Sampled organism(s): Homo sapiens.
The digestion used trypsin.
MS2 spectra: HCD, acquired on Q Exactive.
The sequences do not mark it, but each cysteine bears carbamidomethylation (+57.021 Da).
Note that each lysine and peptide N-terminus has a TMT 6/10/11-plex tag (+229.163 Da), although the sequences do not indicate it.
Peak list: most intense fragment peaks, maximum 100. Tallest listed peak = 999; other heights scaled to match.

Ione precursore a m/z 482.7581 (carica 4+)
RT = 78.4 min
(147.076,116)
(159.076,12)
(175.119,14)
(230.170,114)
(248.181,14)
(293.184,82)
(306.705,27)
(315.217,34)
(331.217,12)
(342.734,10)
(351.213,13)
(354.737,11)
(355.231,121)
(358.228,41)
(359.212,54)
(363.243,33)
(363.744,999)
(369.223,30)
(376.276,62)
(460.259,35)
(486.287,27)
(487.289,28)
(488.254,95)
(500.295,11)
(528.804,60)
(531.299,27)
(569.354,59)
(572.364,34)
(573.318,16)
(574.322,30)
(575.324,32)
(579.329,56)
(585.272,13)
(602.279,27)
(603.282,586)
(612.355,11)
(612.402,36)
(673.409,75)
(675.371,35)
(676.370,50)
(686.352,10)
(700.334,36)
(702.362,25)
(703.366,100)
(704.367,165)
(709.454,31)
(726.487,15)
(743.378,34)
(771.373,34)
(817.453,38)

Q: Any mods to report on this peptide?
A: No, none.

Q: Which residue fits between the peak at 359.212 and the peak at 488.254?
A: Peak-to-peak difference 129.042; matches glutamate (E), residue mass 129.043.

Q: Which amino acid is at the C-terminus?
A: K, lysine.

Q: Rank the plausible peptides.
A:
* EEDPATGTGDPPRK, probability 99%

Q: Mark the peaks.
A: y1 +K (376.276); y3^2+ +PR (315.217); y4 +P (726.487); y4^2+ (363.744); y7^2+ +TGD (500.295); y8^2+ +G (528.804); y9^2+ +T (579.329); b1 +E (359.212); b2 +E (488.254); b3 +D (603.282); b4 +P (700.334); b5 +A (771.373); y3-17 (612.402); y3-17^2+ (306.705); y4-17 (709.454); y4-17^2+ (355.231); b3-18 (585.272); a1 (331.217); a2 (460.259); a5 (743.378); int TG (159.076); int PPR (351.213); intact tag (230.170)

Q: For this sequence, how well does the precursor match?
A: m/z calculated: 482.7586. Resulting error: -1.0 ppm.

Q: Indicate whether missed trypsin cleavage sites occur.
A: 1, C-terminal to R13.